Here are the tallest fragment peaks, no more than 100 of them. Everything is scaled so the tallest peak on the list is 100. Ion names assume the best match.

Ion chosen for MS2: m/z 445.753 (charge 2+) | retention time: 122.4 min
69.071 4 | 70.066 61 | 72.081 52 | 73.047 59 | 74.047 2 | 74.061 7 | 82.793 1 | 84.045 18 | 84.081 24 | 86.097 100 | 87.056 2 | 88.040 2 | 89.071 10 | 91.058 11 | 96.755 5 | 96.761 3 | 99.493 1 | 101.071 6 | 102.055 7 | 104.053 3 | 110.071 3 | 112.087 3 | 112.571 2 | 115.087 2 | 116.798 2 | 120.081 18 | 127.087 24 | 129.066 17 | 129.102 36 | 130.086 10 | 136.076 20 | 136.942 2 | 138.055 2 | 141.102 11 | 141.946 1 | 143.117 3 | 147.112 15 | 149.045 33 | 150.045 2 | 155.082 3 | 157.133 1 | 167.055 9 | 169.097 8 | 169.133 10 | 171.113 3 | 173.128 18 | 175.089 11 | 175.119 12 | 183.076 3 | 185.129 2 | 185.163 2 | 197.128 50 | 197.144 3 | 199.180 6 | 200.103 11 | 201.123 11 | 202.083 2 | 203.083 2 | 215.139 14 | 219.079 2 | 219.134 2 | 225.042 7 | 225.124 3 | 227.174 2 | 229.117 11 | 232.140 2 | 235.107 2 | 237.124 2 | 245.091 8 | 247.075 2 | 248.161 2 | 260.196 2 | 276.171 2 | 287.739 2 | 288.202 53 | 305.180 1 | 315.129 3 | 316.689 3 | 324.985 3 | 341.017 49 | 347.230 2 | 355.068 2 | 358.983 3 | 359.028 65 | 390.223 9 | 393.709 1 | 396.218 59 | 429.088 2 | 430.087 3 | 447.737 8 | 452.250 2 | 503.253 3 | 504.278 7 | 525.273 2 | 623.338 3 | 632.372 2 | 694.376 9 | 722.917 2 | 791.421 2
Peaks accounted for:
147.112 y_1
260.196 y_2
347.230 y_3
623.338 y_5
694.376 y_6
791.421 y_7
396.218 y_7^2
197.128 b_2
129.102 y_1-H2O
130.086 y_1-NH3
169.133 a_2
70.066 imm. P
72.081 imm. V
84.045 imm. E-H2O
84.081 imm. K-NH3
86.097 imm. L/I
102.055 imm. E
120.081 imm. F
Call: VPAFESLK [99%]
Mods: none
Intensity explained: 43%
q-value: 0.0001
Protein: FAD-dependent oxidoreductase domain-containing protein 1 (TRIADDRAFT_52004, B3RLH7)
Measured neutral mass: 889.491 Da
Order taken from the database: F4-E5

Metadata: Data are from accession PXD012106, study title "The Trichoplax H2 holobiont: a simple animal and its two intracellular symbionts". Organism(s): Trichoplax sp. H2. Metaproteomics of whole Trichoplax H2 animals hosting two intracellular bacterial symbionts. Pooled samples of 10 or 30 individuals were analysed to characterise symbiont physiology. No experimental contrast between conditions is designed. Sample conditions: material: whole animals. The proteins were cleaved with trypsin. The measurements used Q Exactive as the mass spectrometer and HCD for fragmentation.